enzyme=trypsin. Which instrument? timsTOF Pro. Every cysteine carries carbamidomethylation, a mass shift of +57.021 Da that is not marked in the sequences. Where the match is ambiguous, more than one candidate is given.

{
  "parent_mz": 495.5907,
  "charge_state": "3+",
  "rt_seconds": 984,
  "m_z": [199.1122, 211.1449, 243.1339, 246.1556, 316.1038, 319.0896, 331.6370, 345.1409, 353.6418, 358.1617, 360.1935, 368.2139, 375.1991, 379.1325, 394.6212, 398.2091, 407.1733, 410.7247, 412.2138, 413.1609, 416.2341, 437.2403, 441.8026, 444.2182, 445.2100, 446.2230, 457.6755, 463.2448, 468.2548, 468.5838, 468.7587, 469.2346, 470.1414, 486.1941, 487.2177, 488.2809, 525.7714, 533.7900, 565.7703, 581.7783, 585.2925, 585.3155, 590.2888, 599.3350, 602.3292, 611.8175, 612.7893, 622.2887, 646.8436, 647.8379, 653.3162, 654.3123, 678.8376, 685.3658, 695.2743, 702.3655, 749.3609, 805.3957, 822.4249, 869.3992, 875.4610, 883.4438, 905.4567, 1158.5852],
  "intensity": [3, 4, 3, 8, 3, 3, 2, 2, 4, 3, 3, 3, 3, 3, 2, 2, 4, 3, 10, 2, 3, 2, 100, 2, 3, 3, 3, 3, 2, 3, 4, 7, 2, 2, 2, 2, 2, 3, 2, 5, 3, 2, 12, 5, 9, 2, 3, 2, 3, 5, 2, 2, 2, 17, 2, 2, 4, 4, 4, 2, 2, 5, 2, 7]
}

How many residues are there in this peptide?
A total of 12 residues.

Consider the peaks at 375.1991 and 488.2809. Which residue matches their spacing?
Observed difference: 113.0818. Matching residue: leucine or isoleucine (L/I). Residue mass: 113.0841.

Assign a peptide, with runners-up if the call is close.
1) KLEDIHM(ox)NIEAR	99%

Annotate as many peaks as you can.
y2 = 246.1556 | b6-NH3++ = 360.1935 | y3 = 375.1991 | b4-NH3 = 469.2346 | y4 = 488.2809 | y5-NH3 = 585.2925 | y10-CH4SO++ = 590.2888 | b5 = 599.3350 | y5 = 602.3292 | y10++ = 622.2887 | y11++ = 678.8376 | y6-CH4SO = 685.3658 | y6 = 749.3609 | y7-CH4SO = 822.4249 | y7-NH3 = 869.3992 | b7 = 883.4438

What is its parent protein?
Argininosuccinate lyase (argH, Q57AS3), residues 86 to 97.